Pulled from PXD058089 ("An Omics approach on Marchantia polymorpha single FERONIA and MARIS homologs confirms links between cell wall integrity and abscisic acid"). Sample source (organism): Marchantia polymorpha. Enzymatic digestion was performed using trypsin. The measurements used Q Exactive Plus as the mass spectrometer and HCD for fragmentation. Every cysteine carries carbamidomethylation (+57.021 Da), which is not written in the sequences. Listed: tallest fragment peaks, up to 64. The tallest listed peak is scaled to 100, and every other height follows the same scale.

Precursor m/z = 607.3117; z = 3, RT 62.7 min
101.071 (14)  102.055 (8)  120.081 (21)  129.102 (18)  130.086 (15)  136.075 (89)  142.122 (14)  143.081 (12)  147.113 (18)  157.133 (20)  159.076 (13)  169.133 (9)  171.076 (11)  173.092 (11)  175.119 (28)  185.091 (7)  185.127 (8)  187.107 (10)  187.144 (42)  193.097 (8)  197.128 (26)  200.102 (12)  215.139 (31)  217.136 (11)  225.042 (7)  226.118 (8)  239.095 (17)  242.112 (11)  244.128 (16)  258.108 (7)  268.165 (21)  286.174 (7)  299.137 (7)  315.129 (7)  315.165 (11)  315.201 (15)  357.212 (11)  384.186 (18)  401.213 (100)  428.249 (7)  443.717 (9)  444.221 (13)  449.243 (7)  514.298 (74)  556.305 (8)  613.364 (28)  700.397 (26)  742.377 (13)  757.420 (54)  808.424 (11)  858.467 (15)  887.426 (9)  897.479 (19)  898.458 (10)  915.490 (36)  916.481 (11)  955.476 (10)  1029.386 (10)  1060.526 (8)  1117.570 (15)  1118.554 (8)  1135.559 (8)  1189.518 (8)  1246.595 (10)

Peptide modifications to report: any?
Nope.

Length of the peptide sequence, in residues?
18 residues in total.

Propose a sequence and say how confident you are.
* ITAAAQEGYGTGSVLPER | very high, 99%

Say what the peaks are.
175.119 = y1, 401.213 = y3, 514.298 = y4, 613.364 = y5, 700.397 = y6, 757.420 = y7, 858.467 = y8, 915.490 = y9, 1135.559 = y11, 215.139 = b2, 286.174 = b3, 357.212 = b4, 428.249 = b5, 556.305 = b6, 742.377 = b8, 384.186 = y3-NH3, 897.479 = y9-H2O, 898.458 = y9-NH3, 449.243 = y9-H2O^2+, 1060.526 = y10-H2O, 1117.570 = y11-H2O, 1118.554 = y11-NH3, 1246.595 = y12-H2O, 197.128 = b2-H2O, 268.165 = b3-H2O, 887.426 = b9-H2O, 187.144 = a2, 143.081 = AA internal, 159.076 = GT internal, 173.092 = TA internal, 187.107 = SV internal, 200.102 = AQ internal, 226.118 = TAA-H2O internal, 244.128 = TAA internal, 258.108 = QE internal, 315.129 = QEG internal, 315.165 = TAAA internal, 101.071 = Q immonium, 102.055 = E immonium, 136.075 = Y immonium